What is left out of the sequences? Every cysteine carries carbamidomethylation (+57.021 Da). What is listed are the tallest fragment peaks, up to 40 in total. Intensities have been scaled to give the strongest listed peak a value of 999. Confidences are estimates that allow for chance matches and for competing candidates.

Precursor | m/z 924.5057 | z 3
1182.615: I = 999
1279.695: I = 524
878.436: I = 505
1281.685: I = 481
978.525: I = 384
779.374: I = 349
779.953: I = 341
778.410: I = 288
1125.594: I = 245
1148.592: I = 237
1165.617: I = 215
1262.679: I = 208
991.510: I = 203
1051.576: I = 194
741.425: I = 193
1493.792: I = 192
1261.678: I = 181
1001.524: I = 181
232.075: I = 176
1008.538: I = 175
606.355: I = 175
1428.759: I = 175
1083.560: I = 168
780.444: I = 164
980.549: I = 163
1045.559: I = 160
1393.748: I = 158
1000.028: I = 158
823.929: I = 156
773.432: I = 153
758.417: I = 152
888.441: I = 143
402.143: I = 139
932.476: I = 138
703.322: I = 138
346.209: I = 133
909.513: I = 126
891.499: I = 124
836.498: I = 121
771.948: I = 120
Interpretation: RLGLDVSPAAANIDVPVFYVEGLEVK (0.90)
Mods: none | Calculated mass: 2770.4905 Da | Error: +1.7 ppm | Intensity explained: 35% | Cleavages seen: 10 of 25 | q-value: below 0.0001 | Protein: Tic22-like (Esi_0371_0006, D7FZH1) | Location: 274-299 | Measured neutral mass: 2770.495 Da | Order not shown by the fragments: R1-S7, P8-A9, P16-V17, F18-Y19, V20-K26
Explained peaks:
* 773.43 = y7
* 1083.56 = y9 +FY
* 1279.70 = y11 +PV
* 1493.79 = y13 +DV
* 741.43 = b7
* 909.51 = b9 +PA
* 980.55 = b10 +A
* 1051.58 = b11 +A
* 1165.62 = b12 +N
* 1393.75 = b14 +ID
* 1000.03 = b19²⁺
* 1262.68 = y11-NH3
* 891.50 = b9-H2O
* 1148.59 = b12-NH3
* 1261.68 = b13-NH3
* 991.51 = b19-NH3²⁺
Further peaks fit a co-eluting peptide: ACTSFVGFSIGDFLAQK, charge 2, m/z 924.46; its peaks: b2 232.08, y3 346.21, y5 606.36, y7 778.41, y9 978.53, y10 1125.59, y11 1182.62, y12 1281.69

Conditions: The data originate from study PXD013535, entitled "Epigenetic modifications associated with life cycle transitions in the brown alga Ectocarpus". The sample derives from Ectocarpus siliculosus. Sample conditions: strain: Ec32; material: histones from isolated nuclei; extract: acid-extracted histones, SDS-PAGE gel band, protease digest. The protease here was trypsin. The fragmentation method was HCD, and the measurements were made on Q Exactive HF-X.